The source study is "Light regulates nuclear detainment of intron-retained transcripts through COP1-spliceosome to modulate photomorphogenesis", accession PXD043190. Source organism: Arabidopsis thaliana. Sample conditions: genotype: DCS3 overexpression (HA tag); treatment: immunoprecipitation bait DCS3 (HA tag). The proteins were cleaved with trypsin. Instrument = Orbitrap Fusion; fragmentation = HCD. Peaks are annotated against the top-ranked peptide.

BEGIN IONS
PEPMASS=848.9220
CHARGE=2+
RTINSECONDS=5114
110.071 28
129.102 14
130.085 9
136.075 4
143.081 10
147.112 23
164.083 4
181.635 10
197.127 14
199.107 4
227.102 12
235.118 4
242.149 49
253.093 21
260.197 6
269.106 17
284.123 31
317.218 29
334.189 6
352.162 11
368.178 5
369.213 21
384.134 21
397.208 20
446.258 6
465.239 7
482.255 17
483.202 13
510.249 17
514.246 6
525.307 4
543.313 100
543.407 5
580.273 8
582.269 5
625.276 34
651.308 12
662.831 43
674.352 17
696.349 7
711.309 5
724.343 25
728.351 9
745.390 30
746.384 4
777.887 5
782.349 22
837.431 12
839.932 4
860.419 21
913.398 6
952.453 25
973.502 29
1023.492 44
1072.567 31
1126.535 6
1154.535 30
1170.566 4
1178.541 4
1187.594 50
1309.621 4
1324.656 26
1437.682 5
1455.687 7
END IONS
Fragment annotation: imm. H (110.071), y1-H2O (129.102), y1-NH3 (130.085), b2 (143.081), y1 (147.112), int(PE-CO) (199.107), int(PE) (227.102), b3 (242.149), int(HD) (253.093), y2 (260.197), int(MH) (269.106), int(PEG) (284.123), y3 (317.218), int(HDV) (352.162), int(MHD) (384.134), int(PEGI) (397.208), y4 (446.258), a5 (482.255), int(VMHD) (483.202), b5 (510.249), y5-H2O (525.307), y5 (543.313), b6 (625.276), y12 2+ (662.831), y6 (674.352), a7 (696.349), b7 (724.343), y13 2+ (728.351), y7 (745.390), y14 2+ (777.887), b8 (837.431), y8 (860.419), b9 (952.453), y9 (973.502), b10 (1023.492), y10 (1072.567), a11 (1126.535), b11 (1154.535), y11-NH3 (1170.566), y11 (1187.594), y12 (1324.656), y13-H2O (1437.682), y13 (1455.687)
Hits:
1. AAVMHDVLDAMPEGIK (prob. 0.99)
Modifications: none; Elemental formula: C73H121N19O23S2; Calculated monoisotopic mass: 1695.8324 Da; Precursor mass error: -1.7 ppm; Explained intensity: 85%